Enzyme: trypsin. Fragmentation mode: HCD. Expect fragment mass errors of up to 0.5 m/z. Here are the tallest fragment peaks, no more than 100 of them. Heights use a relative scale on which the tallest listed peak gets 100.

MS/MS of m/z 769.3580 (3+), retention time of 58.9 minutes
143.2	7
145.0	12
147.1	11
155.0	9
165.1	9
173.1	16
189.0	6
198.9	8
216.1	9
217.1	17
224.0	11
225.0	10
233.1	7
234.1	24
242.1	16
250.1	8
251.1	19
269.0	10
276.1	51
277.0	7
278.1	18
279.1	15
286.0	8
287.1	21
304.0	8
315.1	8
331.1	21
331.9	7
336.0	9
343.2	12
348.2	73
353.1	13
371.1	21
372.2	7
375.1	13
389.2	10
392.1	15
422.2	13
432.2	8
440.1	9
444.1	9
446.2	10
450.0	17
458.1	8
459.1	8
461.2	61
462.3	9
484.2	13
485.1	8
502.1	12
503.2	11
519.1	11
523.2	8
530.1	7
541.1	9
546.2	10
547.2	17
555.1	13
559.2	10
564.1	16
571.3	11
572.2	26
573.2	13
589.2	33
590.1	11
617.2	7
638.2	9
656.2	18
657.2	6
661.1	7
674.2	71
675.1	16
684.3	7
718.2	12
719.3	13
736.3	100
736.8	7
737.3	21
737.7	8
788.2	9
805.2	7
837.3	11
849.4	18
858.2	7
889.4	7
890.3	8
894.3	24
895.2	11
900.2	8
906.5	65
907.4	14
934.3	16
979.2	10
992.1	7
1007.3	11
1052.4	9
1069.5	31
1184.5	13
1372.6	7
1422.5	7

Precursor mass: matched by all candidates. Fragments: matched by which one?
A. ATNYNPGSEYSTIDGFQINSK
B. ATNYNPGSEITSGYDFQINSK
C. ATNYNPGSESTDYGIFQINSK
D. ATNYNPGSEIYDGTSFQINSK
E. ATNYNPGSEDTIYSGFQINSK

C (ATNYNPGSESTDYGIFQINSK). Ion matches (b and y): 16 for A, 15 for B, 19 for C, 16 for D and 15 for E.

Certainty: 0.99
Fragment annotation: y1 (147.1) | y2 (234.1) | y3 (348.2) | y4 (461.2) | y5 (589.2) | y6 (736.3) | y7 (849.4) | y8 (906.5) | y9 (1069.5) | y10 (1184.5) | y12 (1372.6) | b2 (173.1) | b3 (287.1) | b4 (450.0) | b5 (564.1) | b6 (661.1) | b7 (718.2) | b8 (805.2) | b9 (934.3) | y2-H2O (216.1) | y2-NH3 (217.1) | y5-H2O (571.3) | y5-NH3 (572.2) | y8-NH3 (889.4) | b2-H2O (155.0) | b3-H2O (269.0) | b4-H2O (432.2) | b5-H2O (546.2) | b5-NH3 (547.2) | a2 (145.0) | y3-NH3 or b6²⁺ (331.1) | y4 iso1 (462.3) | y5-NH3 iso1 (573.2) | y5 iso1 (590.1) | y8 iso1 (907.4)